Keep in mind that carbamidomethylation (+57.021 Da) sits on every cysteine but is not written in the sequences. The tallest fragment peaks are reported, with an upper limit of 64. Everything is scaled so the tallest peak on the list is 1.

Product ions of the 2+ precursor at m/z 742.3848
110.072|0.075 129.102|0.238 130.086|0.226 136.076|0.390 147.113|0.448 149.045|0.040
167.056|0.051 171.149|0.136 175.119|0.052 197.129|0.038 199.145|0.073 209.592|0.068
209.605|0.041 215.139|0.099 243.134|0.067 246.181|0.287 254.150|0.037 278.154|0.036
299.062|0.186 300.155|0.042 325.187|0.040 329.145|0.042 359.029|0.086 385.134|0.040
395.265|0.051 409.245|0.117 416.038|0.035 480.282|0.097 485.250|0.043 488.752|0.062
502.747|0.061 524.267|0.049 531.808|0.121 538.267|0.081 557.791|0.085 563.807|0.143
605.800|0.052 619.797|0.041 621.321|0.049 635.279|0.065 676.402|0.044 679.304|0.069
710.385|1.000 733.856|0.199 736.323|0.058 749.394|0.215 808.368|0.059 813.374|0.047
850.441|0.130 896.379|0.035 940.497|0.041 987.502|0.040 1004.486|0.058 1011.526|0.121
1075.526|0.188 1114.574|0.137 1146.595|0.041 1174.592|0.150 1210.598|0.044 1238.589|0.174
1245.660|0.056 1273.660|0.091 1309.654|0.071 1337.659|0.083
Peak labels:
mz,ion
129.102,y1-H2O
130.086,y1-NH3
136.076,imm Y
147.113,y1
197.129,internal PV
215.139,a2
243.134,b2
246.181,y2
409.245,y3
480.282,y4
502.747,b8++
531.808,y9-CH4SO++
538.267,b9++
563.807,y9++
619.797,b10++
621.321,y10++
676.402,y6
710.385,prec-CH4SO++
808.368,b6
1004.486,b8
1011.526,b9-CH4SO
1075.526,b9
1174.592,b10-CH4SO
1210.598,a10
1238.589,b10
1273.660,b11-CH4SO
1309.654,a11
1337.659,b11
Best match: LEDM[Oxidation]RFPVAYVK (prob. 99%)
PTMs: oxidation on M4
Formula: C68H106N16O19S
Calculated monoisotopic mass: 1482.7541 Da
Precursor error: +0.6 ppm
Explained intensity: 64%
Backbone bonds with an ion: 7 of 11
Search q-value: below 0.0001
Order not shown by the fragments: L1-E2, M4-F6, P7-V8

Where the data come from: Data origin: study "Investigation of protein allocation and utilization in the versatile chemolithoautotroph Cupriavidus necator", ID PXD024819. Organism(s): Cupriavidus necator H16. Sample conditions: strain: H16 (DSM 428); genome: GCA_000009285.2; material: whole cells; setting: chemostat steady state; medium: minimal medium, ammonium limitation (fructose carbon source); dilution rate: 0.25 per hour. Enzyme: trypsin. Acquisition: HCD on Q Exactive HF.